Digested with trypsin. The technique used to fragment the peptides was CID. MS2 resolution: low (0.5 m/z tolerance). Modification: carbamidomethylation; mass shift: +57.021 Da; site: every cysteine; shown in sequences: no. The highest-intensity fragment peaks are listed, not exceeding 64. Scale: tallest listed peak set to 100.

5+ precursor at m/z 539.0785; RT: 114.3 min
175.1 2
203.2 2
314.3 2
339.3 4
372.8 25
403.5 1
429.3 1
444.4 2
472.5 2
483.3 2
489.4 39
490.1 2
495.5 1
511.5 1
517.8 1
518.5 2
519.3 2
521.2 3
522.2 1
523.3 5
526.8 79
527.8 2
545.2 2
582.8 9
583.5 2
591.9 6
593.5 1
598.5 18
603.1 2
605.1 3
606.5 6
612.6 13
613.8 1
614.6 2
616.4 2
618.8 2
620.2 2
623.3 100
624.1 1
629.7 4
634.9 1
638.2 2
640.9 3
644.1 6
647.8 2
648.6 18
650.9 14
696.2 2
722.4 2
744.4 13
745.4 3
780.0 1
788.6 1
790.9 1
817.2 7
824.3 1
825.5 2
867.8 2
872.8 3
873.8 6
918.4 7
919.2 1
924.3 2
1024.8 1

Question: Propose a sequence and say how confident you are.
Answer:
* TTVANFK(+8.01)DILDGK(+8.01)YDHIPEDAFR(+10.01) - confident, 99%

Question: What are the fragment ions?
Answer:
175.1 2 none
203.2 2 none
314.3 2 none
339.3 4 none
372.8 25 y6(2+)
403.5 1 none
429.3 1 none
444.4 2 none
472.5 2 none
483.3 2 none
489.4 39 y12(3+)
490.1 2 none
495.5 1 none
511.5 1 none
517.8 1 none
518.5 2 none
519.3 2 none
521.2 3 none
522.2 1 none
523.3 5 none
526.8 79 none
527.8 2 none
545.2 2 none
582.8 9 none
583.5 2 none
591.9 6 none
593.5 1 none
598.5 18 none
603.1 2 none
605.1 3 none
606.5 6 none
612.6 13 b16(3+)
613.8 1 none
614.6 2 none
616.4 2 none
618.8 2 none
620.2 2 none
623.3 100 none
624.1 1 none
629.7 4 none
634.9 1 none
638.2 2 none
640.9 3 none
644.1 6 none
647.8 2 none
648.6 18 none
650.9 14 none
696.2 2 none
722.4 2 none
744.4 13 y6
745.4 3 y6+i
780.0 1 none
788.6 1 none
790.9 1 none
817.2 7 none
824.3 1 none
825.5 2 none
867.8 2 none
872.8 3 none
873.8 6 none
918.4 7 none
919.2 1 none
924.3 2 none
1024.8 1 none

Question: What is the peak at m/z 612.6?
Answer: What appears at m/z 612.6 is b16(3+), namely the first 16 residues (TTVANFKDILDGKYDH), charge 3+.

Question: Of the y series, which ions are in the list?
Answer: y6 and y12.